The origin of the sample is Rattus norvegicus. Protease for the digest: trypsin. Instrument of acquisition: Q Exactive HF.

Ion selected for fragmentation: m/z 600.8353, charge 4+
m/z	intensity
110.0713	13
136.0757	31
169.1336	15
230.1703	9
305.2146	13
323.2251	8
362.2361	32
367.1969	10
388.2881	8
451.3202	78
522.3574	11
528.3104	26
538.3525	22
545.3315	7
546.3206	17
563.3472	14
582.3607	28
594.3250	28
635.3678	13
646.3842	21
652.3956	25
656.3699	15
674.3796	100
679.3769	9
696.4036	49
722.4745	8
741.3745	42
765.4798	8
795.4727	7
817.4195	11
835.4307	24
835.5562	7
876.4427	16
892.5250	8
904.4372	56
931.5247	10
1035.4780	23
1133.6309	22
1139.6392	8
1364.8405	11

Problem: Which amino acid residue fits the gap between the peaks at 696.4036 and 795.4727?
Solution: Observed difference: 99.0691. Matching residue: valine (V). Residue mass: 99.0684.

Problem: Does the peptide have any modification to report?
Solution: Yes, report a TMTpro tag on the N-terminus and a TMTpro tag on K18.

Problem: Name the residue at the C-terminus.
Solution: Lysine (K).

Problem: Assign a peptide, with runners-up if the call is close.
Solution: (+304.21)-GPSQPPTAVQPSGPVNMK(+304.21) (0.99)

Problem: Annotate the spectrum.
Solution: 305.2146 -> whole tag, 362.2361 -> b1, 367.1969 -> PPTA internal, 451.3202 -> y1, 528.3104 -> b3-H2O, 546.3206 -> b3, 582.3607 -> y2, 594.3250 -> PPTAVQ internal, 646.3842 -> a4, 656.3699 -> b4-H2O, 674.3796 -> b4, 679.3769 -> y3-NH3, 696.4036 -> y3, 795.4727 -> y4, 892.5250 -> y5, 1133.6309 -> y8, 1139.6392 -> b9